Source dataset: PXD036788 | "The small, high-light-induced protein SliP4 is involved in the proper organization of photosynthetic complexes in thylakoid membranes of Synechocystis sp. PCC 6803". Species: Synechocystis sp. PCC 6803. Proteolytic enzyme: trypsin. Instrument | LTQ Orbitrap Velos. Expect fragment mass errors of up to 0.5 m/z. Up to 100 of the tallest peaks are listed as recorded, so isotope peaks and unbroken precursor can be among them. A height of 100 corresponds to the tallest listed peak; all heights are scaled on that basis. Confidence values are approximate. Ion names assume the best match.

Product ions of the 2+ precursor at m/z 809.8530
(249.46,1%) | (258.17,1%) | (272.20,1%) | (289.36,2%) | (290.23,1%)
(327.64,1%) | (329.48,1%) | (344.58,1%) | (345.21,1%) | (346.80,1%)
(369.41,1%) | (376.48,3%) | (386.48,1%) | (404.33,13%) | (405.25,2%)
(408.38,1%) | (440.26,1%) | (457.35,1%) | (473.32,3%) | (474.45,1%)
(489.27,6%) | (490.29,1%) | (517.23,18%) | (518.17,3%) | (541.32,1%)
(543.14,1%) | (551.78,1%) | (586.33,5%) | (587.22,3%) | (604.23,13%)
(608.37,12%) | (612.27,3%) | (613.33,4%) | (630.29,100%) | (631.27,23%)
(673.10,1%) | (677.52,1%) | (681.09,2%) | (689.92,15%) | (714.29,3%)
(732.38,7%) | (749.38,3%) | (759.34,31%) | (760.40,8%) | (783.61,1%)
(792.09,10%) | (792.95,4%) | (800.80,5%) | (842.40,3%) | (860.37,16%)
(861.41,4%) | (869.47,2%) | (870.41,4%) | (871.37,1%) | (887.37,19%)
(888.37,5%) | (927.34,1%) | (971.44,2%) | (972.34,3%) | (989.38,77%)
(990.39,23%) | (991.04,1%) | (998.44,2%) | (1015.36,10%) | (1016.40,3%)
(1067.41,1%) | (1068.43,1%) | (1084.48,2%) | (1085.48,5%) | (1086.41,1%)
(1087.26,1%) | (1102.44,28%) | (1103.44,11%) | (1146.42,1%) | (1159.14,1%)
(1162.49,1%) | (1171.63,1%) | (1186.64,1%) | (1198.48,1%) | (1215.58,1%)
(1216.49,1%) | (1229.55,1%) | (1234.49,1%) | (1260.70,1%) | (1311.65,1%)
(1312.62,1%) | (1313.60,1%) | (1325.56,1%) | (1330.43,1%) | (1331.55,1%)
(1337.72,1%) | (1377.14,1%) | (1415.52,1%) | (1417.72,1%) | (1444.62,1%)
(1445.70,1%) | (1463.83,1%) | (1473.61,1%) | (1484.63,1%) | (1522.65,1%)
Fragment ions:
ion	m/z
y_5	630.29
y_6	759.34
y_7	887.37
y_8	1015.36
y_9	1102.44
y_10²⁺	608.37
y_11²⁺	689.92
b_4	517.23
b_5	604.23
b_6	732.38
b_7	860.37
b_8	989.38
y_5-H2O	612.27
y_5-NH3	613.33
y_7-NH3	870.41
y_8-NH3	998.44
y_9-H2O	1084.48
y_9-NH3	1085.48
b_5-H2O	586.33
b_6-H2O	714.29
b_7-H2O	842.40
b_8-H2O	971.44
b_8-NH3	972.34
a_4	489.27
y_3 or b_3	404.33
precursor-H2O²⁺	800.80
b_4 isotope	518.17
y_5 isotope	631.27
y_6 isotope	760.40
b_7 isotope	861.41
y_7-NH3 isotope	871.37
y_7 isotope	888.37
b_8 isotope	990.39
y_8 isotope	1016.40
y_9 isotope	1103.44
Best hit: (-17.03)-QEYLSQQEPEDNR
P(correct): 0.99
PTMs: cyclisation to pyroglutamate on the N-terminus; Precursor error: +0.5 ppm; Bond coverage: 7 of 12; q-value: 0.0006; Protein match: Slr1512 protein (slr1512, P73953); Protein positions: 196-208; Organism: Synechocystis sp.; Residues the ladder does not order: Q1-E2, P9-R13